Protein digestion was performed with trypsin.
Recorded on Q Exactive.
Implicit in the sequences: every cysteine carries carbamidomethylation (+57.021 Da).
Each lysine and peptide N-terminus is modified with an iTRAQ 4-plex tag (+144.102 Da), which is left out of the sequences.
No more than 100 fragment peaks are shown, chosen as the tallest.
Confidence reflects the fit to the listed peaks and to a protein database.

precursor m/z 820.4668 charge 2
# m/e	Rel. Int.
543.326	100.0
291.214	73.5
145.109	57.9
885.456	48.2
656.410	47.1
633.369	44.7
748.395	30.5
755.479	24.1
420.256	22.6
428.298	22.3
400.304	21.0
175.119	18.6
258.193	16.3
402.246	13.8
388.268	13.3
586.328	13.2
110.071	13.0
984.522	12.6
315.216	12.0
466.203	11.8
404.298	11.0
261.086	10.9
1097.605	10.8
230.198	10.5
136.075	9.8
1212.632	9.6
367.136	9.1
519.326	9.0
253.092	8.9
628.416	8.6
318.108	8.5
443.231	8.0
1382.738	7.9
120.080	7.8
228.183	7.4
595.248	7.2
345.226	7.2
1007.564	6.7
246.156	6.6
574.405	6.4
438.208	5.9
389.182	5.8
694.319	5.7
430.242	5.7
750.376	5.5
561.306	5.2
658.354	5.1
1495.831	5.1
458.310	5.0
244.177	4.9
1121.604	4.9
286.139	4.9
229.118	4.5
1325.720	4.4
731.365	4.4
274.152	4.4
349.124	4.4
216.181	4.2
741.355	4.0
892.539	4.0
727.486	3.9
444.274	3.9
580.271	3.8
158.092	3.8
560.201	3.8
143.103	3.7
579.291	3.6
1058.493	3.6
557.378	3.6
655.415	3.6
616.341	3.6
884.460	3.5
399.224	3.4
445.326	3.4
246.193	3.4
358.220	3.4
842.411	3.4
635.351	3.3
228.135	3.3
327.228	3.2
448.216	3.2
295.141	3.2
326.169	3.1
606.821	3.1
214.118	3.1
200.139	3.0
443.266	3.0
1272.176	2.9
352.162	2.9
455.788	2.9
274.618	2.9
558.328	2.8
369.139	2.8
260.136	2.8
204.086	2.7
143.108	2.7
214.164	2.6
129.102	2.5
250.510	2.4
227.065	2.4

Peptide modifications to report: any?
No modifications to list.

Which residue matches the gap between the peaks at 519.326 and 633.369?
The step is 114.043; asparagine (N) has residue mass 114.043 and matches it.

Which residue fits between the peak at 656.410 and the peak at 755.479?
The interval measures 99.069 and matches valine (V), residue mass 99.068.

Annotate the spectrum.
y1 = 291.214, y2 = 420.256, y3 = 519.326, y4 = 633.369, y5 = 748.395, y6 = 885.456, y6^2 = 443.231, y7 = 984.522, y8 = 1097.605, y9 = 1212.632, y9^2 = 606.821, y10 = 1325.720, y11 = 1382.738, b1 = 258.193, b2 = 315.216, b3 = 428.298, b4 = 543.326, b5 = 656.410, b6 = 755.479, b7 = 892.539, b8 = 1007.564, b9 = 1121.604, b9^2 = 561.306, y2-H2O = 402.246, y4-NH3 = 616.341, y5-NH3 = 731.365, a1 = 230.198, a3 = 400.304, a5 = 628.416, a6 = 727.486, int(NV) = 214.118, int(ID) = 229.118, int(HD) = 253.092, int(GID) = 286.139, int(VHD) = 352.162, int(HDN) = 367.136, int(GIDL) = 399.224, int(VHDN) = 466.203, imm(H) = 110.071, whole tag = 145.109

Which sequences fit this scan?
IGIDLVHDNVEK
Certainty: very strong, 99%